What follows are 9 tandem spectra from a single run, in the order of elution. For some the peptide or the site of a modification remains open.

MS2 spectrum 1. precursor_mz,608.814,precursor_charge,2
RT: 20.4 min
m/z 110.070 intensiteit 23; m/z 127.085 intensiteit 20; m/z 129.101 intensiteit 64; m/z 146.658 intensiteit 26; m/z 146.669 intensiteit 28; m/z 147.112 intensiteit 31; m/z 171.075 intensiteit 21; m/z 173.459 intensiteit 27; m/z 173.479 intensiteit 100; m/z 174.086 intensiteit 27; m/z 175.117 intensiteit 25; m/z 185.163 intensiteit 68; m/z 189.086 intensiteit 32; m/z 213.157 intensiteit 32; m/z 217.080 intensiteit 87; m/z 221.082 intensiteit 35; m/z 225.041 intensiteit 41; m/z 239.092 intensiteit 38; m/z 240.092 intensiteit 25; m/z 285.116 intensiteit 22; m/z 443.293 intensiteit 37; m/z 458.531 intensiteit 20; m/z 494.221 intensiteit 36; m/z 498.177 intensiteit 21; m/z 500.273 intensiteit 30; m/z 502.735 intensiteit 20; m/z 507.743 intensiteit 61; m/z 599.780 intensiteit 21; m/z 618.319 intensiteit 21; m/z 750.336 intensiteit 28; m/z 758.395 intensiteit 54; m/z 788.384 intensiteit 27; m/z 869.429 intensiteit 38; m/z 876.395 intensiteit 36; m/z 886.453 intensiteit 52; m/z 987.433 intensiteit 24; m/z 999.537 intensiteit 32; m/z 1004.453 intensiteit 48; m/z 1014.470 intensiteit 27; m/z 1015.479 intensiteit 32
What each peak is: 147.11 [y1 +K]; 443.29 [y4 +PAK]; 758.40 [y7 +DEA]; 886.45 [y8 +Q]; 999.54 [y9 +I]; 500.27 [y9^2]; 217.08 [b2 +SE]; 129.10 [y1-H2O]; 869.43 [y8-NH3]; 189.09 [a2]
Top candidate: SEIQDEAPAKK via the M+1 peak (confidence 0.99)
Bond coverage: 5 of 10

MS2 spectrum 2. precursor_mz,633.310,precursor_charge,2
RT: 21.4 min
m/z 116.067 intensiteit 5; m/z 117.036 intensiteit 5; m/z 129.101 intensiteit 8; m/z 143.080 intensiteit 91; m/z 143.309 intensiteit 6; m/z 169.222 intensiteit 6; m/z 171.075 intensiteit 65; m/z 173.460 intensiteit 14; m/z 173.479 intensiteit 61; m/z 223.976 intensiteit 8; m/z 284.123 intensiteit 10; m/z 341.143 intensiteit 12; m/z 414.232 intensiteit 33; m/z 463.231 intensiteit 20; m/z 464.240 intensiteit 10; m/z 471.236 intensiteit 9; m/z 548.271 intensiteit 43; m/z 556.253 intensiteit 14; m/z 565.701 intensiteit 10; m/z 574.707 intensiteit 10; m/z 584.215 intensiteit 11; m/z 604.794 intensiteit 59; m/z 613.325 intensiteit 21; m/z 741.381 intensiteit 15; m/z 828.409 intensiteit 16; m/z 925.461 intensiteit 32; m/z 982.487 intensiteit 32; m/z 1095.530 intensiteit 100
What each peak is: 414.23 [y4]; 613.33 [y7 +AGA]; 741.38 [y9 +GA]; 828.41 [y10 +S]; 925.46 [y11 +P]; 982.49 [y12 +G]; 1095.53 [y13 +P[+15.9949]]; 548.27 [y13^2]; 604.79 [y14^2 +P[+15.9949]]; 171.08 [b2 +GP[+15.9949]]; 284.12 [b3 +P[+15.9949]]; 341.14 [b4 +G]; 129.10 [y1-H2O]; 143.08 [a2]
Top candidate: GP[+15.9949]P[+15.9949]GPSGAAGAP[+15.9949]GPK (confidence 0.70)

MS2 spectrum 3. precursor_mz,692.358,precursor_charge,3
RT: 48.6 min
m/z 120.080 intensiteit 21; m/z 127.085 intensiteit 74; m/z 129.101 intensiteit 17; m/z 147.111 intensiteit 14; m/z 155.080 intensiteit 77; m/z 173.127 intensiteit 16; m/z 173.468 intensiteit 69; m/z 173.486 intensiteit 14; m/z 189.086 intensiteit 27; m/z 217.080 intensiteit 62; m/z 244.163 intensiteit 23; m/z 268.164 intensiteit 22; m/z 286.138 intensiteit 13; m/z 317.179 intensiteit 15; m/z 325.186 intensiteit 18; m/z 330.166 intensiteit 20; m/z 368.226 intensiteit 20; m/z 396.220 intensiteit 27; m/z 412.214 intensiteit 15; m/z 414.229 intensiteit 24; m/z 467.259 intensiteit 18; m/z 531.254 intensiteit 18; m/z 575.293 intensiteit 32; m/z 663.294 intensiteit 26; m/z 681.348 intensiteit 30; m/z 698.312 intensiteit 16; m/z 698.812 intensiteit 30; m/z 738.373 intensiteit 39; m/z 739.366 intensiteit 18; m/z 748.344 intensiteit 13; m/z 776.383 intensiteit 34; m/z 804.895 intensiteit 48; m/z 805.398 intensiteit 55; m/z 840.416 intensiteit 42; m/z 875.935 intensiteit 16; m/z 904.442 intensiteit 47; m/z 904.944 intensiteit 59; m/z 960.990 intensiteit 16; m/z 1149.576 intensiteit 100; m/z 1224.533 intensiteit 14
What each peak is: 147.11 [y1 +K]; 317.18 [y3 +P[+15.9949]G]; 414.23 [y4 +P]; 681.35 [y7 +PP[+15.9949]G]; 738.37 [y8 +G]; 1149.58 [y12]; 575.29 [y12^2]; 776.38 [y16^2]; 804.90 [y17^2 +G]; 840.42 [y18^2 +A]; 875.94 [y19^2 +A]; 904.44 [y20^2 +G]; 960.99 [y21^2 +L]; 155.08 [b2 +GP]; 268.16 [b3 +L]; 325.19 [b4 +G]; 396.22 [b5 +A]; 467.26 [b6 +A]; 129.10 [y1-H2O]; 127.09 [a2]; 368.23 [a5]; 412.21 [internal P[+15.9949]GP[+15.9949]K]; 120.08 [immonium F]; 805.40 [y17^2+i]; 904.94 [y20^2+i]
Top candidate: GPLGAAGPTGFP[+15.9949]GP[+15.9949]KGPP[+15.9949]GPP[+15.9949]GK (confidence 0.70)

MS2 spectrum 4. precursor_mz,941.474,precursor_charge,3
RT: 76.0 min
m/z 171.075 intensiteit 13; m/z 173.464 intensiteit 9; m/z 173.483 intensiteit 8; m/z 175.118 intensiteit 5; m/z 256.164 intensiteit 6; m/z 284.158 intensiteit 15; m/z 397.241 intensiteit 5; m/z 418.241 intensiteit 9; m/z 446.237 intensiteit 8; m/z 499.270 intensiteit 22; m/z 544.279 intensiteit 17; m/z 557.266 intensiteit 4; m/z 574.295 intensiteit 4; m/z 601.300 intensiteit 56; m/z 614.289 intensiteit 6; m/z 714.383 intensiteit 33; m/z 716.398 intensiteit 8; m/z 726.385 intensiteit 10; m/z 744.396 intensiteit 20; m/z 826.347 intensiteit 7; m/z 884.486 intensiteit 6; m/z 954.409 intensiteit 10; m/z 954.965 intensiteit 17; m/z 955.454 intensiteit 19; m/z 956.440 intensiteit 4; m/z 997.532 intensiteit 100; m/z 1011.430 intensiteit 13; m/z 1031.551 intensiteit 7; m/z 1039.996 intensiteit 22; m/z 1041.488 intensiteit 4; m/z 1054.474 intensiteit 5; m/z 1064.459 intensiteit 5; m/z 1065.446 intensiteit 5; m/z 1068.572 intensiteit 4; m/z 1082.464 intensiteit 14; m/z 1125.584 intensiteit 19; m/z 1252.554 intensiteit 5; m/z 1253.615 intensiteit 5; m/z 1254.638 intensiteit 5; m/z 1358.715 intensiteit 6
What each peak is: 175.12 [y1 +R]; 544.28 [y5]; 601.30 [y6 +G]; 714.38 [y7 +I]; 884.49 [y9 +GI]; 997.53 [y10 +P[+15.9949]]; 499.27 [y10^2]; 1068.57 [y11 +A]; 1125.58 [y12 +G]; 954.97 [y20^2]; 1040.00 [y22^2 +P[+15.9949]G]; 446.24 [b5]; 574.30 [b6 +Q]; 744.40 [b8 +GL]; 557.27 [b6-NH3]; 614.29 [b7-NH3]; 726.39 [b8-H2O]; 418.24 [a5]; 716.40 [a8]; 171.08 [internal P[+15.9949]G]; 284.16 [internal GLP[+15.9949]]; 397.24 [internal P[+15.9949]GII]
Top candidate: GFAGLQGLP[+15.9949]GPP[+15.9949]GTTGEQGAP[+15.9949]GIIGPSGQR (confidence 0.35)

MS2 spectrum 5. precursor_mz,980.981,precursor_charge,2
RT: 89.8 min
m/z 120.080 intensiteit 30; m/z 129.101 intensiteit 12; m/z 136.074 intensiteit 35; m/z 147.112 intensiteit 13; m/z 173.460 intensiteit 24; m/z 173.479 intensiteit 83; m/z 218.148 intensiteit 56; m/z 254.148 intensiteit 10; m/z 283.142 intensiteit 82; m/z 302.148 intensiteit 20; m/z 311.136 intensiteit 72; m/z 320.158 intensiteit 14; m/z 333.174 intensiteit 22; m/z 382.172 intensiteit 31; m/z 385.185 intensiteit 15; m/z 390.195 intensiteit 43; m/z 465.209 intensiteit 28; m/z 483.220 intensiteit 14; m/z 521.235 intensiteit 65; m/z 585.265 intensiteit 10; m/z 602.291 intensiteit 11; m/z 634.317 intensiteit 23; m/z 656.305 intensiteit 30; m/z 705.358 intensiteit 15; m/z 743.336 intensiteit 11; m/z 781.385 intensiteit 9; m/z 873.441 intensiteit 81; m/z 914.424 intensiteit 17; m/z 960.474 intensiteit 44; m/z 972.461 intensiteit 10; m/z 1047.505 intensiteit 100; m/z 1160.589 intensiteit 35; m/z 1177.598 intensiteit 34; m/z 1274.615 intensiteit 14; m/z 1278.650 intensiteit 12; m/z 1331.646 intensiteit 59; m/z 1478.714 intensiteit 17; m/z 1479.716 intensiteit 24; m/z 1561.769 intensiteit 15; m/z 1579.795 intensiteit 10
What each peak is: 147.11 [y1 +K]; 218.15 [y2 +A]; 333.17 [y3 +N[+0.9840]]; 390.20 [y4 +G]; 521.24 [y5 +M]; 634.32 [y6 +I]; 705.36 [y7 +A]; 873.44 [y9 +PA]; 960.47 [y10 +S]; 1047.51 [y11 +S]; 1160.59 [y12 +L]; 1331.65 [y14 +GN]; 1478.71 [y15 +F]; 311.14 [b2 +YF]; 382.17 [b3 +A]; 483.22 [b4 +T]; 129.10 [y1-H2O]; 781.39 [y16-H2O^2]; 465.21 [b4-H2O]; 283.14 [a2]; 972.46 [parent-NH3^2]; 302.15 [internal FAT-H2O]; 320.16 [internal FAT]; 120.08 [immonium F]; 136.07 [immonium Y]; 1479.72 [y15+i]
Top candidate: YFATFGNLSSPAAIMGN[+0.9840]AK (confidence 0.99)
Bond coverage: 15 of 18
Organism: Labeo rohita

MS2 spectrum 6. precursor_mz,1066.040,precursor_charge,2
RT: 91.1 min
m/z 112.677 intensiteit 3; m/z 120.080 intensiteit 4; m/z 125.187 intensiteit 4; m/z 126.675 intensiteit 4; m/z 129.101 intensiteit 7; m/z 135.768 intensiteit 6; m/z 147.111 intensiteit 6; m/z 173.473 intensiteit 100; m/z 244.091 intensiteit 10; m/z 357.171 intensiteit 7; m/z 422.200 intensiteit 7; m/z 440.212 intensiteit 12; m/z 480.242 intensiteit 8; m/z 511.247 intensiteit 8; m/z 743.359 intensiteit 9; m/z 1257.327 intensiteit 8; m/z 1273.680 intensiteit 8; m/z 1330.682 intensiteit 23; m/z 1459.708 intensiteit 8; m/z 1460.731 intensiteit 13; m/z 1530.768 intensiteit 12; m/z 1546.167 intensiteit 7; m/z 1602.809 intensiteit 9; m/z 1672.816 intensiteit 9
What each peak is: 147.11 [y1 +K]; 480.24 [y4 +DAF]; 1273.68 [y11]; 1330.68 [y12 +G]; 1459.71 [y13 +E]; 1530.77 [y14 +A]; 1672.82 [y16 +AA]; 244.09 [b2 +EN]; 357.17 [b3 +L]; 129.10 [y1-H2O]; 440.21 [b4-H2O]; 511.25 [b5-H2O]; 120.08 [immonium F]
Top candidate: ENLTAAAEGPLQQEVVDAFK via the M+1 peak (confidence 0.90)
Bond coverage: 9 of 19

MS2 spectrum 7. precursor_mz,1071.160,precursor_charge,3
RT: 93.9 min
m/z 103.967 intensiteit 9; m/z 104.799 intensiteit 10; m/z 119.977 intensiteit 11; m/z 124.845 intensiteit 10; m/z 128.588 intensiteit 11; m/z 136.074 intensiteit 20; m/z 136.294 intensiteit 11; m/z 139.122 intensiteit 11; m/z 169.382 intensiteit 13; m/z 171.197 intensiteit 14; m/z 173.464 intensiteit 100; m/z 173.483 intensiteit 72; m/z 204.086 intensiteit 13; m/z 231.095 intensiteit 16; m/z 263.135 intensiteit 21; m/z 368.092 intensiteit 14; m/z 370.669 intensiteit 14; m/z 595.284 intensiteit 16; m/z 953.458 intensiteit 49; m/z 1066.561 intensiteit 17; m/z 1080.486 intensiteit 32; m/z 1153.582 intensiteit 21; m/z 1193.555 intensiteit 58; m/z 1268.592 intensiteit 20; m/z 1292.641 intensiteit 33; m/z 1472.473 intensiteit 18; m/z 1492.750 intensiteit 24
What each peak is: 595.28 [y5]; 953.46 [y9]; 1066.56 [y10 +L]; 1153.58 [y11 +S]; 1268.59 [y12 +D]; 231.10 [b2 +ET]
Top candidate: ETDILDDDLPNSQEGNSVDSLGTLSSFEGR via the M+1 peak (confidence 0.60)

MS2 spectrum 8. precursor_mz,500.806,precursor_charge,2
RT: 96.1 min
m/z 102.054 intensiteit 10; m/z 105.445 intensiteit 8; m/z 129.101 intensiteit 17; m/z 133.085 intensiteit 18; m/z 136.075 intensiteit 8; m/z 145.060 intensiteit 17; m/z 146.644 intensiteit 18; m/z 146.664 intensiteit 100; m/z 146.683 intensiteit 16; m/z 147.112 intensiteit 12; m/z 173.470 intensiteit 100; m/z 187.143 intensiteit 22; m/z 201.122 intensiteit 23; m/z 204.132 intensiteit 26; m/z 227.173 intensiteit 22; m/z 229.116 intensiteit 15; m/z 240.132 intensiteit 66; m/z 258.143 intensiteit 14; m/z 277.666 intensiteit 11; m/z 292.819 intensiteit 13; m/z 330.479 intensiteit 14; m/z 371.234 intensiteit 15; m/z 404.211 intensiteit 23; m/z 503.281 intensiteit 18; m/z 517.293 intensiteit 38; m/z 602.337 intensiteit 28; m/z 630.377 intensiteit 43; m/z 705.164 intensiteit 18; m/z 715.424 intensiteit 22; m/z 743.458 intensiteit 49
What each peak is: 147.11 [y1 +K]; 204.13 [y2 +G]; 404.21 [y4 +AE]; 517.29 [y5 +L]; 630.38 [y6 +I]; 743.46 [y7 +L]; 145.06 [b1 +[+43.0058]-T]; 258.14 [b2 +L]; 129.10 [y1-H2O]; 240.13 [b2-H2O]; 102.05 [immonium E]
Top candidate: [+43.0058]-TLLILAEGK (confidence 0.85)
Bond coverage: 7 of 8

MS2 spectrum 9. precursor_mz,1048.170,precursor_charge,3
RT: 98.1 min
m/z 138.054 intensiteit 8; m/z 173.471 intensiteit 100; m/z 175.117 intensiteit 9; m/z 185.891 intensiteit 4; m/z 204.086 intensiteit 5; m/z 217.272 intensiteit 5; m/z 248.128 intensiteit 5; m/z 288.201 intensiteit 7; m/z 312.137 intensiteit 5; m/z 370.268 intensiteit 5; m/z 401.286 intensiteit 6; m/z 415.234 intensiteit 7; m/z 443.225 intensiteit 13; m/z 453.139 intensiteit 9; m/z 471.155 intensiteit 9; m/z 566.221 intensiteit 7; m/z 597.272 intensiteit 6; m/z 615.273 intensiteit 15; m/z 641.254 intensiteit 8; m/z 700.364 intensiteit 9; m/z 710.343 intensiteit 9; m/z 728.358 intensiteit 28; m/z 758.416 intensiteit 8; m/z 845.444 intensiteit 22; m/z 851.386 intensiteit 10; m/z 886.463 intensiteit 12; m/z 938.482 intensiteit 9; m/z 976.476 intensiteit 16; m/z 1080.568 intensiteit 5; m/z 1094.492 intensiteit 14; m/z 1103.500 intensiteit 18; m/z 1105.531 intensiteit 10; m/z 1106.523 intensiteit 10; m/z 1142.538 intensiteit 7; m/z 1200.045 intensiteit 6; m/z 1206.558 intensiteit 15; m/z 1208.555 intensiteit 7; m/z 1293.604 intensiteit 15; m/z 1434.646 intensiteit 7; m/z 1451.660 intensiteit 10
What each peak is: 175.12 [y1 +R]; 288.20 [y2 +I]; 401.29 [y3 +I]; 758.42 [y6 +QND]; 845.44 [y7 +S]; 976.48 [y8 +M]; 1105.53 [y9 +E]; 1206.56 [y10 +T]; 1293.60 [y11 +S]; 1451.66 [y13 +GT]; 615.27 [b6]; 728.36 [b7 +I]; 938.48 [b9 +PI]; 1434.65 [y13-NH3]; 1094.49 [y20-NH3^2]; 597.27 [b6-H2O]; 710.34 [b7-H2O]; 700.36 [a7]; 443.23 [internal LPTM]
Top candidate: N[+0.9840]GLPTMIPIPDNNAELGTSTEMSQNDIIR (confidence 0.90)
Bond coverage: 13 of 28

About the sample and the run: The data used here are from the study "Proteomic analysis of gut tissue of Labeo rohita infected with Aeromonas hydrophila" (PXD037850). Sample species: Labeo rohita. Experimental condition: material: intestine tissue; treatment: vehicle (PBS injection); time: 48 hours post infection. Proteins were proteolysed with trypsin. Acquisition: HCD on Orbitrap Fusion.